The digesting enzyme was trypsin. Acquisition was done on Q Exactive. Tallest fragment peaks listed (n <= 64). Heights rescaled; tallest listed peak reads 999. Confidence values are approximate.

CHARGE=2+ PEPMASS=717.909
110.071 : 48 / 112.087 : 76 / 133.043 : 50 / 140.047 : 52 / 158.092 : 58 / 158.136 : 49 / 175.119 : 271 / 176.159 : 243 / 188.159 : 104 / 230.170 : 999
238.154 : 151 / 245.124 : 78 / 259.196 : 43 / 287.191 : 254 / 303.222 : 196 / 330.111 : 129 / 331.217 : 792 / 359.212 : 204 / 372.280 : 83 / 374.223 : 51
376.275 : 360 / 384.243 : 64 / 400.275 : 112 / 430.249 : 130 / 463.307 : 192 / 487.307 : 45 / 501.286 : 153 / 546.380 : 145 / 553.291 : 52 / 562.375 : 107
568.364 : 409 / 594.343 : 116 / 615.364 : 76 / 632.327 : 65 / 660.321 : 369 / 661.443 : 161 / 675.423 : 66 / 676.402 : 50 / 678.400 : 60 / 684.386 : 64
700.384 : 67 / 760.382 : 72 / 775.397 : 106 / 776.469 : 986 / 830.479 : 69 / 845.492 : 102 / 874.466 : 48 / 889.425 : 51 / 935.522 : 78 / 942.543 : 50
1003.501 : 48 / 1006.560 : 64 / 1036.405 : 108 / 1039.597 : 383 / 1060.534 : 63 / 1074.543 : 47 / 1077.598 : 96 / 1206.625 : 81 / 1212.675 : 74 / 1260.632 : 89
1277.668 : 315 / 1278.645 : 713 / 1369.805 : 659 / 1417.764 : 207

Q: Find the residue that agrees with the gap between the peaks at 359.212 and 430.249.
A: The interval measures 71.037 and matches alanine (A), residue mass 71.037.

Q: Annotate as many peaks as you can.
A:
y1 +K(tmt) 376.275
y3 +GL 546.380
y4 +E 675.423
b1 +(tmt)-E 359.212
b2 +A 430.249
b3 +A 501.286
b4 +M 632.327
b5 +Q 760.382
b6 +E 889.425
a1 331.217
tag ion 230.170

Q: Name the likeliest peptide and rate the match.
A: (tmt)-EAAMQEGLK(tmt) (0.99)

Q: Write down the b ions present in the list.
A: b1, b2, b3, b4, b5 and b6.

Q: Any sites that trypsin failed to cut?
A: Missed cleavages: none.